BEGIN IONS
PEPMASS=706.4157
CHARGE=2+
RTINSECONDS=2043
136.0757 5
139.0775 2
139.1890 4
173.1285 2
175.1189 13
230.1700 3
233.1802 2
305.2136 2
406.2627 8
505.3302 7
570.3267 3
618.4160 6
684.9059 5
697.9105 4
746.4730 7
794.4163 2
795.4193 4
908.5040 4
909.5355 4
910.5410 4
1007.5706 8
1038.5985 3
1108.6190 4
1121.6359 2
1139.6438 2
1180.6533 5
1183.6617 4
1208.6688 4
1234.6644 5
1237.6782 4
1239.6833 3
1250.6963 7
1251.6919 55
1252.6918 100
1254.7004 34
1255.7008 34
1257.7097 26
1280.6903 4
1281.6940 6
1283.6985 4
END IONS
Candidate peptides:
#1 (tmtpro)-TVIQYQTVR | 0.90
Modifications: a TMTpro tag on the N-terminus
Mass error: +0.9 ppm
Bonds covered: 6 of 8
Source protein: CTD nuclear envelope phosphatase 1 (Ctdnep1, Q3TP92)
Residues: 34-42
Fragment ions:
175.1189,y1+
794.4163,y6+
406.2627,b1+
505.3302,b2+
618.4160,b3+
746.4730,b4+
909.5355,b5+
136.0757,immonium Y
305.2136,whole tag

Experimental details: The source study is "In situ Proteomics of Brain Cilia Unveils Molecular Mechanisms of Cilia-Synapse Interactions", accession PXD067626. The sample was sourced from Mus musculus. Streptavidin bead enrichment of biotinylated proteins, on-bead trypsin digestion, TMTpro labelling, pooling, high-pH reversed-phase fractionation (6 or 12 fractions); nanoLC on Accucore C18 with FAIMS on Orbitrap Exploris 480 or Ascend, HCD MS2. Conditions of this sample: extract: streptavidin-enriched biotinylated proteins; fraction: fraction 7. The enzyme used for digestion was trypsin. MS2 fragmentation method: HCD.